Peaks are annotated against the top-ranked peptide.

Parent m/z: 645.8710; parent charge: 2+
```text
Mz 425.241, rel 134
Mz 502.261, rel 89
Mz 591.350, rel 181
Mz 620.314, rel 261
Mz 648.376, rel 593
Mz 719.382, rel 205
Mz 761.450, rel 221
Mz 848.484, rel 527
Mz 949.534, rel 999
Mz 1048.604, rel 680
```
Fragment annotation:
425.24	b(4)-H2O
591.35	y(5)
648.38	y(6)
761.45	y(7)
848.48	y(8)
949.53	y(9)
1048.60	y(10)
Peptide: EIVTSLGPAYIK
Match confidence: 99%
Modifications: none | Formula: C60H99N13O18 | Calculated mass: 1289.7231 Da | Precursor error: +3.4 ppm | Intensity explained: 86% | Bonds covered: 6 of 11 | Observed mass: 1289.727 Da | Order taken from the database: E1-I2, P8-K12

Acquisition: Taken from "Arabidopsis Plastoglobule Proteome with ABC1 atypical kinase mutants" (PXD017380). The sample was sourced from Arabidopsis thaliana. The sample was digested using trypsin. Mass spectrometer used: Q Exactive.